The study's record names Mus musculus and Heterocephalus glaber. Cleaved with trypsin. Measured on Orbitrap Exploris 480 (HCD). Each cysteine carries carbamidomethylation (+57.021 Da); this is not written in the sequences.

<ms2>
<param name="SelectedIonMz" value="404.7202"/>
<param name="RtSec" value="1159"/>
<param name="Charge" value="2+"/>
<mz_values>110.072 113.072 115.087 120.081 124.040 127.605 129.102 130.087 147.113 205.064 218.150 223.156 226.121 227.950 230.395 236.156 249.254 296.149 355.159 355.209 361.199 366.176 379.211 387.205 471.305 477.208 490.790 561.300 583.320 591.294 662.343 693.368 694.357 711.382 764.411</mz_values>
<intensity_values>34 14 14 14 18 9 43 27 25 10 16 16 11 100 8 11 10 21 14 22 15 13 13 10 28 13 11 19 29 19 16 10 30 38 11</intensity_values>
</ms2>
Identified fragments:
147.11 → y1 +K
218.15 → y2 +A
355.21 → y3 +H
583.32 → y5 +EV
711.38 → y6 +Q
226.12 → b2 +PQ
355.16 → b3 +E
591.29 → b5 +VH
296.15 → b5^2+
129.10 → y1-H2O
130.09 → y1-NH3
693.37 → y6-H2O
694.36 → y6-NH3
366.18 → int EVH
110.07 → H immonium
Peptide candidates:
- PQEVHAK	0.99
Precursor error: +2.4 ppm; Backbone bonds with an ion: 6 of 6; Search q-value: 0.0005; Precursor neutral mass: 807.426 Da; Cleavage: one end was not made by the enzyme; Order taken from the database: none